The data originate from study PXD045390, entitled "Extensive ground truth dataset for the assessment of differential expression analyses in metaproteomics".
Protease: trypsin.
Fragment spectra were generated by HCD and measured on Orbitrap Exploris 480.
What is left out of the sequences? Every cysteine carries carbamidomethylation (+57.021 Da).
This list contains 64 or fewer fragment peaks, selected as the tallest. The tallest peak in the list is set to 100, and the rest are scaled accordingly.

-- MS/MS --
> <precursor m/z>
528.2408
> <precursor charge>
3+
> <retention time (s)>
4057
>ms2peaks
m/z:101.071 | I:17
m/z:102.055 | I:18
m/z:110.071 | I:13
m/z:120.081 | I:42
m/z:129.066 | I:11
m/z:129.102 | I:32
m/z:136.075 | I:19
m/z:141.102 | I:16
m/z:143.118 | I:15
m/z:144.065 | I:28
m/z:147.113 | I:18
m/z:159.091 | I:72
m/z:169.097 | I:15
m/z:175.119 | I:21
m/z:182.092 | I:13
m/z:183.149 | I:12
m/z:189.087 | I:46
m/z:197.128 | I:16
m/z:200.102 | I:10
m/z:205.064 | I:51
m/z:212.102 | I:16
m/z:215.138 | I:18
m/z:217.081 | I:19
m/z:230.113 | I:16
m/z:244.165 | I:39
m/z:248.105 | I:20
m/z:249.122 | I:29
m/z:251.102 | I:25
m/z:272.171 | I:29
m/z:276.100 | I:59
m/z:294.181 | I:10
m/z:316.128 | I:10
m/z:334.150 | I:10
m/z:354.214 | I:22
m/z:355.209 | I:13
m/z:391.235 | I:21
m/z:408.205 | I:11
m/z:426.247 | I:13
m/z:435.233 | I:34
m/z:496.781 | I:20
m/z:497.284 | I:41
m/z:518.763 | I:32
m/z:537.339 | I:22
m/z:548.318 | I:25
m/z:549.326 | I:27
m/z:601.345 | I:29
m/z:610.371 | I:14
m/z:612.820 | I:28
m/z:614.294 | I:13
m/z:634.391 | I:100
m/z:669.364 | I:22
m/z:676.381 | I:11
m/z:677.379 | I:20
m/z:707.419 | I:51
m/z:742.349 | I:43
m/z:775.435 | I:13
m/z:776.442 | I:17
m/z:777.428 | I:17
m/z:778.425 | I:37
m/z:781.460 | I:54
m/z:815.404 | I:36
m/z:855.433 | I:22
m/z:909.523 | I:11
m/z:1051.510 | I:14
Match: DTWEDNDPLAAHAK (99%)
Modifications: none
Molecular formula: C68H99N19O25
Monoisotopic mass: 1581.7059 Da
Mass error: -3.4 ppm
Bond coverage: 8 of 13
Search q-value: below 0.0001
Precursor neutral mass: 1581.701 Da
Order not shown by the fragments: D1-T2, W3-E4, D5-D7, H12-A13
Fragment assignments: 102.055 imm(E), 110.071 imm(H), 129.102 y1-H2O, 147.113 y1, 159.091 imm(W), 189.087 a2, 217.081 b2, 354.214 y7++, 355.209 y3, 426.247 y4, 497.284 y5, 610.371 y6, 707.419 y7, 1051.510 y10
Likely interfering peptide: M(+15.99)GAFPPPVPK, 2+, precursor 528.78. Ions: 205.064 b2, 244.165 y2, 276.100 b3, 537.339 y5, 634.391 y6, 781.460 y7, 909.523 y9